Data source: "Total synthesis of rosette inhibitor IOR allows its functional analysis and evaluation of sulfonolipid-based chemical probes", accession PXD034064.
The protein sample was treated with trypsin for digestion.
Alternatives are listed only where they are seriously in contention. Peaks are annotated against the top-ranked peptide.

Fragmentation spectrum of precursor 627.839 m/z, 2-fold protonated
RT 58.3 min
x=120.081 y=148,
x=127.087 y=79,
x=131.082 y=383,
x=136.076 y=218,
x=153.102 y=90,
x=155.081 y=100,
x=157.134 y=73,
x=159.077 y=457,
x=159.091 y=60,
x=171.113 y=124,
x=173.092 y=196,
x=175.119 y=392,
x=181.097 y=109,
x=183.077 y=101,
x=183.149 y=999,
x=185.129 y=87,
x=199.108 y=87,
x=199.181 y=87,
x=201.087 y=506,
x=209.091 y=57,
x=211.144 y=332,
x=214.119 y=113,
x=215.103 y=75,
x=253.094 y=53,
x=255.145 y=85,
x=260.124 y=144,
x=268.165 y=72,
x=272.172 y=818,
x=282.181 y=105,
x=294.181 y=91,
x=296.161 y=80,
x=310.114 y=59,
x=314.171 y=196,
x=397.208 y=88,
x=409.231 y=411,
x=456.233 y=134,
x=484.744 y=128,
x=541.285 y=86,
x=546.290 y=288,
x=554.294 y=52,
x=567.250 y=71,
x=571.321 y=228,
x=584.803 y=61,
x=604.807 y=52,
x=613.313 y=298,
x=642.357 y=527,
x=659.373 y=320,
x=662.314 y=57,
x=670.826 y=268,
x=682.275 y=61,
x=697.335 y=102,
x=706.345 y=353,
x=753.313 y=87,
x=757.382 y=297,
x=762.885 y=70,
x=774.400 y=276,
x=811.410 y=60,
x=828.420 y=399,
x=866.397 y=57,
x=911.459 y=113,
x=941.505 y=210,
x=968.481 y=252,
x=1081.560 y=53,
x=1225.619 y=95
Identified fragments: y1 175.119; y5 571.321; y6 642.357; y7 757.382; y8 828.420; y9 941.505; b2 201.087; b3 314.171; y5-NH3 554.294; b2-H2O 183.077; b3-H2O 296.161; a2 173.092; internal-PGI 268.165; internal-PGIE 397.208
Match: EALLADAPGIER
Assignment confidence: secure
Runners-up: none found
Mods: none
Chemical formula: C54H91N15O19
Monoisotopic mass: 1253.6616 Da
Matched intensity: 28%
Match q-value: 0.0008
Source protein: ubiquitinyl hydrolase 1 (PTSG_09392, F2UMH7)
Observed mass: 1253.663 Da
Order taken from the database: E1-A2, P8-E11